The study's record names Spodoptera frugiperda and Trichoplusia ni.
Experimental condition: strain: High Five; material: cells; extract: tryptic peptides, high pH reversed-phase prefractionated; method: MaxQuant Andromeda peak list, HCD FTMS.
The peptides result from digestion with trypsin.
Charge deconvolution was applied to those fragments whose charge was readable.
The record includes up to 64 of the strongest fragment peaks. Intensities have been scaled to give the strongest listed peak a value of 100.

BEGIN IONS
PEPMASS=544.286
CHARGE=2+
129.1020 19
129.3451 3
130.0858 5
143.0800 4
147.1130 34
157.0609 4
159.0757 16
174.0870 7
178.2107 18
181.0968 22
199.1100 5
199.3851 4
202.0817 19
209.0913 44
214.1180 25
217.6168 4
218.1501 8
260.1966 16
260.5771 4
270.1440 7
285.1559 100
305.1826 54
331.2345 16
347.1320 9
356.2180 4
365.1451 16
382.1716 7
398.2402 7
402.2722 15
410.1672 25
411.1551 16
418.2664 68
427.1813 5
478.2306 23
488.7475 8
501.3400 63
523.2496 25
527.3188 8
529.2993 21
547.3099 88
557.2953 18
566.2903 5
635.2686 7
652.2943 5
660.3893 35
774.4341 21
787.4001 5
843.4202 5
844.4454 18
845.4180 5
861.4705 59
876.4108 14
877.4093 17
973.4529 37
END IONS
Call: EPSNIELSAK [almost certain, 99%]
Monoisotopic mass: 1086.5557 Da | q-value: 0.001 | Protein match: Uncharacterized protein (LOC113508748, A0A7E5X534) | Taxon: Trichoplusia ni | Precursor neutral mass: 1086.557 Da
Matched peaks: 129.1020 y1-H2O+, 130.0858 y1-NH3+, 147.1130 y1+, 159.0757 internal SA, 174.0870 internal SN-CO, 199.1100 a2+, 202.0817 internal SN, 209.0913 b2-H2O+, 218.1501 y2+, 305.1826 y3+, 356.2180 internal IEL, 410.1672 b4-H2O+, 411.1551 b4-NH3+, 418.2664 y4+, 523.2496 b5-H2O+, 529.2993 y5-H2O+, 547.3099 y5+, 652.2943 b6-H2O+, 660.3893 y6+, 774.4341 y7+, 844.4454 y8-NH3+, 861.4705 y8+